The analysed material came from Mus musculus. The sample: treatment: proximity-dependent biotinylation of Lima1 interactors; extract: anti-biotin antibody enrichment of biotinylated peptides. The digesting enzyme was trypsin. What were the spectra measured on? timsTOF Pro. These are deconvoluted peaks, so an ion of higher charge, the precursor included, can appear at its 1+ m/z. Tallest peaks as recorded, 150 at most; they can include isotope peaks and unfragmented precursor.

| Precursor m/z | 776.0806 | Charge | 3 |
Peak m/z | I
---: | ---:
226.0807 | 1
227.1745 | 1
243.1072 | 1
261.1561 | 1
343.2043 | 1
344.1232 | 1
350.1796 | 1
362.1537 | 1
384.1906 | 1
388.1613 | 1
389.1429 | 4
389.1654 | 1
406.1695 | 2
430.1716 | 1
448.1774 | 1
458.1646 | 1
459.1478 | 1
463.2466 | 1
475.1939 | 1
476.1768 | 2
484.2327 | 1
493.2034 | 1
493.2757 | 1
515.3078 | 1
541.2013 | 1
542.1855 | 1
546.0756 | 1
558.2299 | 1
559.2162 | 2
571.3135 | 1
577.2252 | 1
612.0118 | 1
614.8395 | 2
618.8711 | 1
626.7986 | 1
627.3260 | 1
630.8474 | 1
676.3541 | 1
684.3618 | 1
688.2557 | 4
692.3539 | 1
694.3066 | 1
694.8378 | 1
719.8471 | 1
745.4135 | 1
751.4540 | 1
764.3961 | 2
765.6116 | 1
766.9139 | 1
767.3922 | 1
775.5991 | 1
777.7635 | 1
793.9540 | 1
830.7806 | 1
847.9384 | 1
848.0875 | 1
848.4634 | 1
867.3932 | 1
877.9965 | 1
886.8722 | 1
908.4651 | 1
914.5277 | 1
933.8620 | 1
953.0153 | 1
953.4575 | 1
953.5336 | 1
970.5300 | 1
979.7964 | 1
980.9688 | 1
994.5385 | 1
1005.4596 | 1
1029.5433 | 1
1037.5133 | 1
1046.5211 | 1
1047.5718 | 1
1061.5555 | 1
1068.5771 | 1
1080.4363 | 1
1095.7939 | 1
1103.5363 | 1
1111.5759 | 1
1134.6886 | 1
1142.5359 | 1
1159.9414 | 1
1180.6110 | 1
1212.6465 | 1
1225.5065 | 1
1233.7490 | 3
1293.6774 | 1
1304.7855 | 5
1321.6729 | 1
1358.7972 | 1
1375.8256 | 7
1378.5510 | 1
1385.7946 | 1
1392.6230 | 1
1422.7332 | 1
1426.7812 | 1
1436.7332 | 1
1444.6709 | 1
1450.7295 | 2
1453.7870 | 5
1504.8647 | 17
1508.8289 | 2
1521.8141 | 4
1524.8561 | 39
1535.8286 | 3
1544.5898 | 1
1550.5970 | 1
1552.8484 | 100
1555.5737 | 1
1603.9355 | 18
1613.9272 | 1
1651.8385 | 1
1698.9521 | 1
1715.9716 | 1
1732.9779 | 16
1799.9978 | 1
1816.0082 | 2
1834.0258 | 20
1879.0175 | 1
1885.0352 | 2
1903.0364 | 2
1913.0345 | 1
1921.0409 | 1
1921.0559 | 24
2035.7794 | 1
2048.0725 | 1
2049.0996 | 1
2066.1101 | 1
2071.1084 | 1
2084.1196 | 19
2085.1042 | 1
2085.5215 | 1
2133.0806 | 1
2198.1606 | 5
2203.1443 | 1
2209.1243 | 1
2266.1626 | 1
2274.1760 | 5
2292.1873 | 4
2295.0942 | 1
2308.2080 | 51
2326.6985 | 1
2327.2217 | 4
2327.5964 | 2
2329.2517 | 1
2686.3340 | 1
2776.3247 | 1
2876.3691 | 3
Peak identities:
226.08,b2-NH3
243.11,b2
388.16,b3-H2O
389.14,b3-NH3
406.17,b3
475.19,b4-H2O
476.18,b4-NH3
493.20,b4
577.23,b5-NH3
751.45,y6
793.95,y14-NH3(2+)
1134.69,y9
1233.75,y10
1304.79,y11
1358.80,y12-NH3
1375.83,y12
1444.67,b13-H2O
1504.86,y13
1603.94,y14
1732.98,y15
1816.01,y16-H2O
1834.03,y16
1903.04,y17-H2O
1921.06,y17
2066.11,y18-H2O
2084.12,y18
2198.16,y19
Hits:
#1 QNYSTEVEAAVNRLVNLHLR: 99%
Modified residues: none | Precursor error: +0.4 ppm | Intensity explained: 34% | Order taken from the database: N12-L14, V15-R20